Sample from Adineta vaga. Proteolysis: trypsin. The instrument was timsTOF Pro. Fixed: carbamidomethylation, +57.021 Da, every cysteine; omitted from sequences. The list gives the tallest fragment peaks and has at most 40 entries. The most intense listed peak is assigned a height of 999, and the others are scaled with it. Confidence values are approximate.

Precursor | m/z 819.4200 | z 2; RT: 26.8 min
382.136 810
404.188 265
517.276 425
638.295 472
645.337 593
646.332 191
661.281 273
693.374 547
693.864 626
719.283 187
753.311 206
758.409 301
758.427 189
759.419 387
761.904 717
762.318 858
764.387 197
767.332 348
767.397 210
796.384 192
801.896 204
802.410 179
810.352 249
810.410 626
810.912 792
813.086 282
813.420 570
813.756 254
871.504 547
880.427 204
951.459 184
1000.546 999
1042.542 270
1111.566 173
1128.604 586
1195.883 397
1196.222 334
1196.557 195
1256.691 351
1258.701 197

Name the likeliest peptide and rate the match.
- DHEKQELIQLNDR - firm, 99%

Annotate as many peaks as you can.
382.136 b(3)
404.188 y(3)
517.276 y(4)
638.295 b(5)
645.337 y(5)
693.374 y(11) 2+
758.409 y(6)
761.904 y(12) 2+
767.332 b(6)
810.410 precursor-H2O 2+
810.912 precursor-NH3 2+
871.504 y(7)
880.427 b(7)
1000.546 y(8)
1111.566 y(9)-NH3
1128.604 y(9)
1256.691 y(10)

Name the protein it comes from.
Uncharacterized protein (IZO911_LOCUS24521, A0A814URS0, Adineta steineri), residues 35 to 47; it is shared, with other genes numbering 2.

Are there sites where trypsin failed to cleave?
Cleavage did not occur after K4; the total is 1.

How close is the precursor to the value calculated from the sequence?
Error in ppm: +5.2 (calculated m/z 819.4157).